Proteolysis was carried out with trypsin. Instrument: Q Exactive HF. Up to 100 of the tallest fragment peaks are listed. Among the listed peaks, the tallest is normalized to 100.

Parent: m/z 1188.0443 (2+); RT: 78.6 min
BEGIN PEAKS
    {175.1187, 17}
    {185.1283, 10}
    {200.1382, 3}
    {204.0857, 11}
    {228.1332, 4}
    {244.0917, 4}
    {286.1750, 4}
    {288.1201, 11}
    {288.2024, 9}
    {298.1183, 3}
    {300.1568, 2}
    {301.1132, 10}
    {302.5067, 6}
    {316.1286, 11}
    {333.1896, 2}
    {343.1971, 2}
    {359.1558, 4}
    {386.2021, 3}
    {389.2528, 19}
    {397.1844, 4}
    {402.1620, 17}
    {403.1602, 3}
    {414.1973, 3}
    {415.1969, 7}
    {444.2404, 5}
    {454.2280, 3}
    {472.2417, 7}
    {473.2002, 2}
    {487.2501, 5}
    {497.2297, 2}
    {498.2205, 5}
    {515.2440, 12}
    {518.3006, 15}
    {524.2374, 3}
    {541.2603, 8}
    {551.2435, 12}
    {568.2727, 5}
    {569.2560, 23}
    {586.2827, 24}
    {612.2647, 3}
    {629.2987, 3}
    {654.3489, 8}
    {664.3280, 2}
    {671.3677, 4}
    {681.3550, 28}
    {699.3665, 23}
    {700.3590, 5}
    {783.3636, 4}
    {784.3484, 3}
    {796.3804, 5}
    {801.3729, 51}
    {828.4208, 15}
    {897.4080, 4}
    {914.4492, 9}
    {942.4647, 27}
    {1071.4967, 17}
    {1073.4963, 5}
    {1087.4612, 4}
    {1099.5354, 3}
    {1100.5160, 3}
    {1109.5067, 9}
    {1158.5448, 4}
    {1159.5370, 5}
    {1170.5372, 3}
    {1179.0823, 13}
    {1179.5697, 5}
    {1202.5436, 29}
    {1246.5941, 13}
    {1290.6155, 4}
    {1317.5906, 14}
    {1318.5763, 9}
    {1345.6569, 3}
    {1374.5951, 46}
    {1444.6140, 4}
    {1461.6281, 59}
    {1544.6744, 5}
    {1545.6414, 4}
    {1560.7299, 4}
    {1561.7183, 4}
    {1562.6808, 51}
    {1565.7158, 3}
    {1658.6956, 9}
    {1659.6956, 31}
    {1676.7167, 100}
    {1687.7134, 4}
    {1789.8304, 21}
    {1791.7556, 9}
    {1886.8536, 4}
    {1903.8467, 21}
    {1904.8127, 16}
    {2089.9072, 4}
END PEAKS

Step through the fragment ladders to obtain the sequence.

The precursor m/z of 1188.0443 at charge 2+ translates to a neutral mass of 2374.074 Da.

y ladder as read from the C-terminus, with water plus a proton (19.018) as the base:
y1 175.1187: +156.1009 = R
y2 288.2024: +113.0837 = L/I
y3 389.2528: +101.0504 = T
y5 681.3550: +292.1022 = a gap that could be E + Y
y6 828.4208: +147.0658 = F
y7 942.4647: +114.0439 = N
y9 1202.5436: +260.0789 = a gap that could be E + M
y11 1374.5951: +172.0515 = a gap that could be D + G
y12 1461.6281: +87.0330 = S
y13 1562.6808: +101.0527 = T
y14 1676.7167: +114.0359 = N
y16 1903.8467: +227.1300 = a gap that could be A + R, or L/I + N, or Q + V
y? 2089.9072: +186.0605 = a gap that could be W, or A + D, or E + G
Gap between the last y ion and the whole peptide (MH+): 285.17 = unidentified residues

b ions read from the N-terminal end; the starting point is a proton (1.007):
b2 185.1283: +184.1210 = a gap that could be A + L/I
b3 286.1750: +101.0467 = T
b4 343.1971: +57.0221 = G
b5 472.2417: +129.0446 = E
b6 586.2827: +114.0410 = N
b7 699.3665: +113.0838 = L/I
b9 914.4492: +215.0827 = a gap that could be N + T, or Q + S

Putting the steps together: (184.1210 Da)TGENLNTS(172.0515 Da)(260.0789 Da)NF(292.1022 Da)TLR. This is not a full sequence. Read L as L or I.

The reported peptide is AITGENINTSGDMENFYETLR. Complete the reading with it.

The gap of 184.1210 is AI, calculated 184.121.
The gap of 172.0515 is GD, calculated 172.048.
The gap of 260.0789 is ME, calculated 260.083.
The gap of 292.1022 is YE, calculated 292.106.
Whole peptide: calculated 2374.075 Da, measured 2374.074.

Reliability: firm
Labelled peaks: 1676.7167 y14, 1461.6281 y12, 1562.6808 y13, 1374.5951 y11, 1659.6956 y14-NH3, 1202.5436 y9, 681.3550 y5, 942.4647 y7, 586.2827 b6, 699.3665 b7, 569.2560 b6-NH3, 1903.8467 y16, 389.2528 y3, 175.1187 y1, 402.1620 TGEN internal, 828.4208 y6, 288.1201 TGE internal, 301.1132 GEN internal, 185.1283 b2, 1658.6956 y14-H2O, 288.2024 y2, 914.4492 b9, 472.2417 b5, 568.2727 b6-H2O, 796.3804 b8-NH3, 1544.6744 y13-H2O, 671.3677 a7, 286.1750 b3, 1545.6414 y13-NH3, 1444.6140 y12-NH3, 244.0917 EN internal, 1087.4612 y19-NH3++, 2089.9072 y18, 228.1332 NI internal, 200.1382 NI-CO internal, 454.2280 b5-H2O, 414.1973 GENI internal, 664.3280 y5-NH3, 343.1971 b4